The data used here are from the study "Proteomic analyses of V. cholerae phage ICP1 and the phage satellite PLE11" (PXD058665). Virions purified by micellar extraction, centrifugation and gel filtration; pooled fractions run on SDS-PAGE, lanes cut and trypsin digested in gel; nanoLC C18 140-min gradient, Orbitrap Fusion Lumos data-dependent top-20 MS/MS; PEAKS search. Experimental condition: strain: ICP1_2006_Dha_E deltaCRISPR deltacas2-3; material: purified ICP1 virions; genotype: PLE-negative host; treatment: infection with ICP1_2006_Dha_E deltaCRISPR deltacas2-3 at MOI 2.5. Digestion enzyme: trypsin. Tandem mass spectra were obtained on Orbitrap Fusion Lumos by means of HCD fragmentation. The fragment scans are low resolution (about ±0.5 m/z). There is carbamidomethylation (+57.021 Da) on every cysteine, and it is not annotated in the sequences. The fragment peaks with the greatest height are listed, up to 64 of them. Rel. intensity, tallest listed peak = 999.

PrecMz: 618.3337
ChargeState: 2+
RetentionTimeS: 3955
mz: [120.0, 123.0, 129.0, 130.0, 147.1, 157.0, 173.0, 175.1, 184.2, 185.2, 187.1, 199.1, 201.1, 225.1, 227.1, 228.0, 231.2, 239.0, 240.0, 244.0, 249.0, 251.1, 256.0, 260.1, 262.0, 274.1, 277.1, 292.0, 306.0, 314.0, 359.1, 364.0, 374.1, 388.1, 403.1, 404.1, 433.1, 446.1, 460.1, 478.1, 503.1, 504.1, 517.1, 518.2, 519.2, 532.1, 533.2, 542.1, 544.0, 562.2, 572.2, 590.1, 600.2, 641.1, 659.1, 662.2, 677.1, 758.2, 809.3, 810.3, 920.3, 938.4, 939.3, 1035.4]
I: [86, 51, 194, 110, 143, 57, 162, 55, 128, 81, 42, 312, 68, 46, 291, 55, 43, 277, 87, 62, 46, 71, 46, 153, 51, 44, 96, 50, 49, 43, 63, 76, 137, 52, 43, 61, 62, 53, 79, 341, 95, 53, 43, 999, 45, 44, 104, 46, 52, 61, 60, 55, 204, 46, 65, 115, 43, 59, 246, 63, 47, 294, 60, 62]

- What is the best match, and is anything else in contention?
  1. LSPEFESSVLK	99%

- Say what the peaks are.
  147.1 → y1
260.1 → y2
359.1 → y3
446.1 → y4
533.2 → y5
662.2 → y6
809.3 → y7
938.4 → y8
1035.4 → y9
518.2 → y9^2
201.1 → b2
129.0 → y1-H2O
920.3 → y8-H2O
173.0 → a2
120.0 → Imm-F
810.3 → y7 isotope
939.3 → y8 isotope

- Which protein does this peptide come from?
  Uncharacterized protein ORF68 (ORF68, F1D190, Vibrio phage), residues 316 to 326.

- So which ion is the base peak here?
  The signal at m/z 518.2 is annotated y9^2: the last 9 residues (PEFESSVLK), charge 2+.

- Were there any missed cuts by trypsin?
  No missed cleavages.

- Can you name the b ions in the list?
  b2.